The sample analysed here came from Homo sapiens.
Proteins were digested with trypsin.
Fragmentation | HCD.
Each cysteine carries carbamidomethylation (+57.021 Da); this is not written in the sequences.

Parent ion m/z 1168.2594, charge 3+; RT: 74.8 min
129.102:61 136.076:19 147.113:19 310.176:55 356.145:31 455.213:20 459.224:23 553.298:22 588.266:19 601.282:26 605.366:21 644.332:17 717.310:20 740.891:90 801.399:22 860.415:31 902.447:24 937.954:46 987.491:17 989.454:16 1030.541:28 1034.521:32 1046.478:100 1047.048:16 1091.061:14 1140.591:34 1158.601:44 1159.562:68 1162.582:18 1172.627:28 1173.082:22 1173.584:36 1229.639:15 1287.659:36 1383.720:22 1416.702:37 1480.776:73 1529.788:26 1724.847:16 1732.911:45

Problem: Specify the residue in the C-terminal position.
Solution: K (lysine).

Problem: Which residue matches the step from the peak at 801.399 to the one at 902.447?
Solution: Gap 101.048: threonine (T), residue mass 101.048.

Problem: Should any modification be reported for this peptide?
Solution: No reportable modification.

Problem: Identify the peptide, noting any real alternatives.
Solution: KLDEDSLTKQPEEVFDVLEKLGEGSYGSVYK (99%)

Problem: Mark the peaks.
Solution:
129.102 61 y1-H2O
136.076 19 Y immonium
147.113 19 y1
310.176 55 y2
356.145 31 internal PEE
455.213 20 internal PEEV
459.224 23 unknown
553.298 22 y5
588.266 19 unknown
601.282 26 b5
605.366 21 unknown
644.332 17 y12++
717.310 20 internal PEEVFD
740.891 90 unknown
801.399 22 b7
860.415 31 y8
902.447 24 b8
937.954 46 b16++
987.491 17 b17++
989.454 16 y9
1030.541 28 b9
1034.521 32 unknown
1046.478 100 y10
1047.048 16 unknown
1091.061 14 unknown
1140.591 34 b10-H2O
1158.601 44 b10
1159.562 68 y11
1162.582 18 precursor-NH3+++
1172.627 28 unknown
1173.082 22 y21++
1173.584 36 y21++ isotope
1229.639 15 unknown
1287.659 36 y12
1383.720 22 unknown
1416.702 37 y13
1480.776 73 unknown
1529.788 26 y14
1724.847 16 unknown
1732.911 45 unknown

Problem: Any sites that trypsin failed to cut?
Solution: The peptide has 3, after K1, K9 and K20.

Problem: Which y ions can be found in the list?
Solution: y1, y2, y5, y8, y9, y10, y11, y12, y13, y14 and y21.

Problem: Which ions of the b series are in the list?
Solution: b5, b7, b8, b9, b10, b16 and b17.

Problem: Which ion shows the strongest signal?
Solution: That's y10 at m/z 1046.478, in other words the last 10 residues (GEGSYGSVYK), charge 1+.